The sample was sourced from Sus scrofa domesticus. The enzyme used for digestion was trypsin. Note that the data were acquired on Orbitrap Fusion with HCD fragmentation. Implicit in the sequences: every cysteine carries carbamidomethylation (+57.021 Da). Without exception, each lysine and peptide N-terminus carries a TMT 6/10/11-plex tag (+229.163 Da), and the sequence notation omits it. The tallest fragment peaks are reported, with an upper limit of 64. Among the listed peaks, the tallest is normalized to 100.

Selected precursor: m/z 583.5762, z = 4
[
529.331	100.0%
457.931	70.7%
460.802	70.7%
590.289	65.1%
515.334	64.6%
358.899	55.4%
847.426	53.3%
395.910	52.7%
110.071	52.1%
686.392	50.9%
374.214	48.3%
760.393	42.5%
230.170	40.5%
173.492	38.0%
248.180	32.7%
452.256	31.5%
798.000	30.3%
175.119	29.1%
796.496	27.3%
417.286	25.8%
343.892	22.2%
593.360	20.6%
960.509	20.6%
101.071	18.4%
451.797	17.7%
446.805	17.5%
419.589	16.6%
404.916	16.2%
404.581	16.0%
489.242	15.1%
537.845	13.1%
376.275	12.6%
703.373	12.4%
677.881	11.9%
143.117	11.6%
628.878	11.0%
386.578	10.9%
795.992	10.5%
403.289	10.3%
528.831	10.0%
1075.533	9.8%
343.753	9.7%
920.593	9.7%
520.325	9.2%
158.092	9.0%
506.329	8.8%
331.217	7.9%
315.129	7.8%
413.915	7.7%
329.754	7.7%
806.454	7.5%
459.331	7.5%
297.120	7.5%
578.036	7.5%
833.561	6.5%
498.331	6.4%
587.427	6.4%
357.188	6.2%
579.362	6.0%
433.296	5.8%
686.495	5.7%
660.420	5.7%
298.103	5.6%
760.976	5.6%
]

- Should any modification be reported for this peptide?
  No.

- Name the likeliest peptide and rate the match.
  KVFSHQADLSGITDQAR
P(correct): 99%
Could also be: -

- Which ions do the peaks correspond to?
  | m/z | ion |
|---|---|
| 175.119 | y1 |
| 374.214 | y3 |
| 489.242 | y4 |
| 590.289 | y5 |
| 703.373 | y6 |
| 760.393 | y7 |
| 847.426 | y8 |
| 960.509 | y9 |
| 1075.533 | y10 |
| 587.427 | b1 |
| 686.495 | b2 |
| 343.753 | b2++ |
| 833.561 | b3 |
| 417.286 | b3++ |
| 920.593 | b4 |
| 460.802 | b4++ |
| 529.331 | b5++ |
| 593.360 | b6++ |
| 395.910 | b6+++ |
| 628.878 | b7++ |
| 419.589 | b7+++ |
| 686.392 | b8++ |
| 457.931 | b8+++ |
| 158.092 | y1-NH3 |
| 357.188 | y3-NH3 |
| 451.797 | b4-H2O++ |
| 520.325 | b5-H2O++ |
| 677.881 | b8-NH3++ |
| 806.454 | b11-NH3++ |
| 315.129 | internal-QAD |
| 101.071 | imm(Q) |
| 110.071 | imm(H) |
| 230.170 | tag ion |

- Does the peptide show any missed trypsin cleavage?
  Yes; the enzyme missed 1, after K1.

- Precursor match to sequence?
  Error in ppm: +0.4 (calculated m/z 583.5760).

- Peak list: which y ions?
  y1, y3, y4, y5, y6, y7, y8, y9 and y10.